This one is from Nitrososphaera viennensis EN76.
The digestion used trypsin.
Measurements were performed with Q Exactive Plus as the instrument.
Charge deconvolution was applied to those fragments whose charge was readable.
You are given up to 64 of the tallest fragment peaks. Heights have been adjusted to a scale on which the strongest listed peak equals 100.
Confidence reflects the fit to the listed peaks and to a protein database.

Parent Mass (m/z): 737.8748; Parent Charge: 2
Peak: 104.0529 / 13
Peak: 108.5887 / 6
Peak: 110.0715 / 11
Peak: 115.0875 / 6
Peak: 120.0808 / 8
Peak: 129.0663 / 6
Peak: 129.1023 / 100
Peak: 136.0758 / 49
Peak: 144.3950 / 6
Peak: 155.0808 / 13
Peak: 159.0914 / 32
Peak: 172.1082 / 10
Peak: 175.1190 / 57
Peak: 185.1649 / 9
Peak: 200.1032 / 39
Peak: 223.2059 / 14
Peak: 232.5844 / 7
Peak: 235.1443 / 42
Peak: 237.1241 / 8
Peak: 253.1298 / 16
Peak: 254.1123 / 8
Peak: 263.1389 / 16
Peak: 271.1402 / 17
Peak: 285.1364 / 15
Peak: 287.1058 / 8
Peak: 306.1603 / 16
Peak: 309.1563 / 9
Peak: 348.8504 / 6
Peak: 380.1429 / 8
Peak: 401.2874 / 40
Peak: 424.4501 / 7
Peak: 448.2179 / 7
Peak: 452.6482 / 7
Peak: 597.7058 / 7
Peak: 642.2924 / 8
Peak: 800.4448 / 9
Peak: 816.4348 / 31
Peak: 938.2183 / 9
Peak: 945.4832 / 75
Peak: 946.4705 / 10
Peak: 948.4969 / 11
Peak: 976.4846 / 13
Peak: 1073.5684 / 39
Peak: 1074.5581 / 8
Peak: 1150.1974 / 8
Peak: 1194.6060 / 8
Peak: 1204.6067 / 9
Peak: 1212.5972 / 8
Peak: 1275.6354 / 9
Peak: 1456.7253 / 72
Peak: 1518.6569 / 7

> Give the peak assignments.
y1 +R 175.12
y3 +LL 401.29
y6 +WND 816.43
y7 +E 945.48
y8 +K 1073.57
y9 +M 1204.61
y10 +A 1275.64
b2 +QA 200.10
b3 +A 271.14
b3-H2O 253.13
b3-NH3 254.11
b6-NH3 642.29
a2 172.11
imm M 104.05
imm W 159.09

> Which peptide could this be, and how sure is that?
QAAMKEWNDLLR - confident

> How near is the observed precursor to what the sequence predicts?
From the calculated m/z, 737.8772, an error of -3.2 ppm follows.

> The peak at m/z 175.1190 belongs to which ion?
The peak at m/z 175.1190 belongs to y1, i.e. the last residue (R), charge 1+.

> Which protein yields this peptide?
Putative pyruvate dehydrogenase/ pyruvate oxidase (pox, A0A060HL06), residues 341 to 352.